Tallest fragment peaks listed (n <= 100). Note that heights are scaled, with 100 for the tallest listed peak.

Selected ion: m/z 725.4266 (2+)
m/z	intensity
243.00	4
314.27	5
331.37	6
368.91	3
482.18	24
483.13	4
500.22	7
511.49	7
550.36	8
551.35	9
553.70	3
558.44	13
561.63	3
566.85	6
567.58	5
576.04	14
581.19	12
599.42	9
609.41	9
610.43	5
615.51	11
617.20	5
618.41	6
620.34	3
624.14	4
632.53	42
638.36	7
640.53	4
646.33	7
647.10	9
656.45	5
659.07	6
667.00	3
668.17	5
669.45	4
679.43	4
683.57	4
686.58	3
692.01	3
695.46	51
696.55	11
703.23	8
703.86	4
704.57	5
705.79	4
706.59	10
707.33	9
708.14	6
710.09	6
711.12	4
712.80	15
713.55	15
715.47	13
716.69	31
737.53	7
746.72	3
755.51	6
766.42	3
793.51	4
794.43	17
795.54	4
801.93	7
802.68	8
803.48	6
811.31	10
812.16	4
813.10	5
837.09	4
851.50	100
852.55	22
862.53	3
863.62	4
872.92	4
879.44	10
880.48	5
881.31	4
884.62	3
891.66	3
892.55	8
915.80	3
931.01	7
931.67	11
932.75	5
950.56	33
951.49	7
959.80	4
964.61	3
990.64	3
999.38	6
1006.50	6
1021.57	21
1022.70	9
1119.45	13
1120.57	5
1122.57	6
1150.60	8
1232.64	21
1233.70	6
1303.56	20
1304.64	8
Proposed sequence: SVLEAVGVHNILAK (99%)
Modifications: none | Formula: C65H112N18O19 | Intensity explained: 58% | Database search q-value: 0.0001 | Residues the ladder does not order: S1-V2
Explained peaks: y3-NH3 = 314.27, b5-H2O = 482.18, b5-H2O isotope = 483.13, b5 = 500.22, y5 = 558.44, y11++ = 576.04, b6-H2O = 581.19, b6 = 599.42, y12++ = 632.53, b7-H2O = 638.36, b7 = 656.45, y6 = 695.46, y6 isotope = 696.55, precursor-H2O++ = 716.69, b8 = 755.51, y7 = 794.43, y7 isotope = 795.54, y8 = 851.50, y8 isotope = 852.55, b9 = 892.55, y9 = 950.56, y9 isotope = 951.49, b10 = 1006.50, y10 = 1021.57, y10 isotope = 1022.70, b11 = 1119.45, b11 isotope = 1120.57, y11 = 1150.60, b12 = 1232.64, b12 isotope = 1233.70, b13 = 1303.56, b13 isotope = 1304.64

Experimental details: Protease for the digest: trypsin. Expect fragment mass errors of up to 0.5 m/z.